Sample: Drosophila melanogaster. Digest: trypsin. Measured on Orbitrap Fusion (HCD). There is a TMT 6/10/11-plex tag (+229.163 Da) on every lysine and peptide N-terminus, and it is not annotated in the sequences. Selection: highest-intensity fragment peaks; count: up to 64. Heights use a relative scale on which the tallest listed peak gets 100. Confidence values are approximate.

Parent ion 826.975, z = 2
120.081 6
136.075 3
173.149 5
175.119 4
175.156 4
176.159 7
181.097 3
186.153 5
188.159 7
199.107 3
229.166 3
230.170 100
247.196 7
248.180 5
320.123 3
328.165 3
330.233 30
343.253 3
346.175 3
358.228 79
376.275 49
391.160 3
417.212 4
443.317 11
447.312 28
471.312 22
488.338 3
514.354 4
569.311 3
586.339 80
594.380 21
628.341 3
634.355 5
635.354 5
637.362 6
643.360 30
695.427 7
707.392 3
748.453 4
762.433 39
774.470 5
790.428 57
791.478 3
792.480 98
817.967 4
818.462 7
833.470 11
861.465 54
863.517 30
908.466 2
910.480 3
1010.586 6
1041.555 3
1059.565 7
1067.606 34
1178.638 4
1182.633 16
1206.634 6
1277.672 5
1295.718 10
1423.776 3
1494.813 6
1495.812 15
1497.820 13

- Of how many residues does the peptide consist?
  11 residues long.

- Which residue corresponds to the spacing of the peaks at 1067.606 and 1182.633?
  Taking the difference yields 115.027, in agreement with aspartate (D), residue mass 115.027.

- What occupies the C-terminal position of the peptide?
  Lysine, written K.

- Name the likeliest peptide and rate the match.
  * QIDGFAPTFAK (confidence 99%)

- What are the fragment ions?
  230.170 = intact tag, 792.480 = y5, 586.339 = b3, 358.228 = b1, 790.428 = b5, 861.465 = b6, 376.275 = y1, 762.433 = a5, 1067.606 = y8, 330.233 = a1, 643.360 = b4, 863.517 = y6, 447.312 = y2, 471.312 = b2, 594.380 = y3, 1182.633 = y9, 443.317 = a2, 833.470 = a6, 1295.718 = y10, 1059.565 = b8, 695.427 = y4, 818.462 = prec-NH3++, 1010.586 = y7, 1206.634 = b9, 120.081 = imm F, 774.470 = y5-H2O, 1277.672 = b10, 817.967 = prec-H2O++, 417.212 = int. FAPT, 1178.638 = a9, 199.107 = int. PT, 1041.555 = b8-H2O, 328.165 = int. PTF-H2O, 346.175 = int. PTF, 181.097 = int. PT-H2O, 391.160 = int. DGFA, 320.123 = int. DGF, 569.311 = b3-NH3

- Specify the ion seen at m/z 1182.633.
  The identity of the m/z 1182.633 peak is y9: the last 9 residues (DGFAPTFAK), charge 1+.

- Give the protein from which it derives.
  Bent, isoform F (bt, D1YSG0), residues 113 to 123 (shared; other genes: 4).